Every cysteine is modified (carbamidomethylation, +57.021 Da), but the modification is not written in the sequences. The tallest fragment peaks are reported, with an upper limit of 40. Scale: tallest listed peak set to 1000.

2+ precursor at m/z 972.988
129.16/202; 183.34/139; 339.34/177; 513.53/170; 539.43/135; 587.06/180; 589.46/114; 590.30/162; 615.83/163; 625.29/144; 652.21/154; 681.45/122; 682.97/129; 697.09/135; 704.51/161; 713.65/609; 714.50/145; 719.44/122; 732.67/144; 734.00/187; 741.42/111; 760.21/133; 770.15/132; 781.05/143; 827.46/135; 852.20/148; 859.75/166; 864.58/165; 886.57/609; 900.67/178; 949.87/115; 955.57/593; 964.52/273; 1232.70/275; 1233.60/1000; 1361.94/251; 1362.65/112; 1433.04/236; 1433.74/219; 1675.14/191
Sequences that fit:
* SSPLKAEPSGFSPTSPEAR - 0.60
Observed mass: 1943.961 Da
Marked peaks:
129.16/202 [?]; 183.34/139 [?]; 339.34/177 [?]; 513.53/170 [b5]; 539.43/135 [?]; 587.06/180 [?]; 589.46/114 [?]; 590.30/162 [?]; 615.83/163 [?]; 625.29/144 [?]; 652.21/154 [?]; 681.45/122 [y13^2]; 682.97/129 [?]; 697.09/135 [?]; 704.51/161 [?]; 713.65/609 [b7]; 714.50/145 [b7 13C]; 719.44/122 [?]; 732.67/144 [?]; 734.00/187 [?]; 741.42/111 [?]; 760.21/133 [?]; 770.15/132 [?]; 781.05/143 [y15^2]; 827.46/135 [?]; 852.20/148 [?]; 859.75/166 [?]; 864.58/165 [?]; 886.57/609 [?]; 900.67/178 [?]; 949.87/115 [?]; 955.57/593 [?]; 964.52/273 [?]; 1232.70/275 [y12]; 1233.60/1000 [?]; 1361.94/251 [y13]; 1362.65/112 [?]; 1433.04/236 [y14]; 1433.74/219 [?]; 1675.14/191 [?]

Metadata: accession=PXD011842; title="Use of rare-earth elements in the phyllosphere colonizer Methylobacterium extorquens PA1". The biological material was derived from Methylorubrum extorquens PA1. The study examines how rare-earth elements such as La3+ regulate methanol dehydrogenases and other proteins in the phyllosphere bacterium Methylobacterium extorquens PA1. Proteomes of bacteria recovered from Arabidopsis thaliana leaves (in planta) were compared with those of bacteria grown on plates, and La3+-regulated proteins were identified in defined media. Sample details: strain: PA1; material: bacterial cells. Protease for the digest: trypsin. Instrument used: Orbitrap Fusion. Fragmentation used: HCD. MS2 resolution: low (0.5 m/z tolerance).